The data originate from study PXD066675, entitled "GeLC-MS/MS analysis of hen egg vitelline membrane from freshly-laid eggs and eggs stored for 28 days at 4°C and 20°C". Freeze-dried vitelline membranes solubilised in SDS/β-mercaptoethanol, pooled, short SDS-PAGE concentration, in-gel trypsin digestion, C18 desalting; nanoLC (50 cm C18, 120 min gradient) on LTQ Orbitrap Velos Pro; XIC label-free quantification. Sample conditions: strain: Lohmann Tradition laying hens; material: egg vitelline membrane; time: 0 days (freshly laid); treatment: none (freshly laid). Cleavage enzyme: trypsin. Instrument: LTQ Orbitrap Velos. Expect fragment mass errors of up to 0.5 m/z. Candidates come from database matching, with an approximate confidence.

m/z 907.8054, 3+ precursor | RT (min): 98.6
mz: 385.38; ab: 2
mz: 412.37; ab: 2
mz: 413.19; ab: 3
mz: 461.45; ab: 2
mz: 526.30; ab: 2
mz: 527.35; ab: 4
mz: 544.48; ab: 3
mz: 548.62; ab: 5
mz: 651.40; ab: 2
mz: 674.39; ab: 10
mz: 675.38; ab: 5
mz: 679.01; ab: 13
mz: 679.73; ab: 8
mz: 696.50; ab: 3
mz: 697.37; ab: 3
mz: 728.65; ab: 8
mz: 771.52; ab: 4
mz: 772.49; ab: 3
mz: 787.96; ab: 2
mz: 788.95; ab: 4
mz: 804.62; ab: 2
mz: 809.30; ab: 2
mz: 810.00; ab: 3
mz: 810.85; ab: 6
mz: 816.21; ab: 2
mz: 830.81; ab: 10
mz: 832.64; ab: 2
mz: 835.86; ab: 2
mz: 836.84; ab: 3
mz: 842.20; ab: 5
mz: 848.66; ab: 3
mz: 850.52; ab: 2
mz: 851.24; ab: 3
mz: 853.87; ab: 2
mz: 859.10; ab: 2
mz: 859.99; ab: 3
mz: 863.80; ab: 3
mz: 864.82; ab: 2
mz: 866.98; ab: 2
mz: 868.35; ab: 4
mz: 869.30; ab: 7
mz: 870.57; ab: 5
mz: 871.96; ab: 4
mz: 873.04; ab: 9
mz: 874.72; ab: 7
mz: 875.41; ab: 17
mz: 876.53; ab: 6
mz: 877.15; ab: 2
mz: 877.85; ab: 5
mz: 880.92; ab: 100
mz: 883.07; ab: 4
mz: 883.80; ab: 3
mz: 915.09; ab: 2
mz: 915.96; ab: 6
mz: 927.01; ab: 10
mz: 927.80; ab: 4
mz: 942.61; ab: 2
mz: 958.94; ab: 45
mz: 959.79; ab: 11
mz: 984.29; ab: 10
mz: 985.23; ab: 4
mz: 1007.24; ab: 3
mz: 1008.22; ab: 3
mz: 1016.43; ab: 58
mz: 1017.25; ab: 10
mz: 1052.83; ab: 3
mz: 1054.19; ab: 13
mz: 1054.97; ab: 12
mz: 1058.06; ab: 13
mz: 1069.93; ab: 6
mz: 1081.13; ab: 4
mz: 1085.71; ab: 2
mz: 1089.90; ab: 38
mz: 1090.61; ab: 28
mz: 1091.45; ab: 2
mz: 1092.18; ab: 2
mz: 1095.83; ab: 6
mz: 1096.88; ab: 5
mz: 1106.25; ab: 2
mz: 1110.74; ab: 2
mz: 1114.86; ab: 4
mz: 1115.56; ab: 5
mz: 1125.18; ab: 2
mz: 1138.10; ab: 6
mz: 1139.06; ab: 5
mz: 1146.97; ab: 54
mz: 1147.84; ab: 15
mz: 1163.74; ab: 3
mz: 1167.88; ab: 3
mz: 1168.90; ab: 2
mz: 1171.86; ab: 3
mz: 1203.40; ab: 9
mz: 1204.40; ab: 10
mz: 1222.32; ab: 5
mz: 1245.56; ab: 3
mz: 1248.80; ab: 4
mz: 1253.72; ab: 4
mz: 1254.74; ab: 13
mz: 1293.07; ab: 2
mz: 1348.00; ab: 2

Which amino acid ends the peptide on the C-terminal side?
R (arginine).

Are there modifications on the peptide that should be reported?
The answer is yes: oxidation on M15.

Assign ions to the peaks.
771.52: y7, 679.01: y13++, 958.94: y18++, 1016.43: y19++ +D, 1203.40: y22++ +LNF, 875.41: b8-H2O, 674.39: b6-NH3 or b12-H2O++, 1089.90: y20++ or b20++, 1146.97: y21++ or b21++, 876.53: b8-H2O isotope

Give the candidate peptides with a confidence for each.
QSTLNFDSPLYVGGM(ox)PVKNNIAALR
How sure: 0.99

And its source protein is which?
Slit homolog 2 protein (SLIT2, A0A8V0Y6V4), residues 1274 to 1298 (shared; other genes: 2).

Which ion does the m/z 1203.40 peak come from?
m/z 1203.40 is y22++: the last 22 residues (LNFDSPLYVGGMPVKNNIAALR), charge 2+.

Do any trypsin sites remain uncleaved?
It contains 1, located after K18.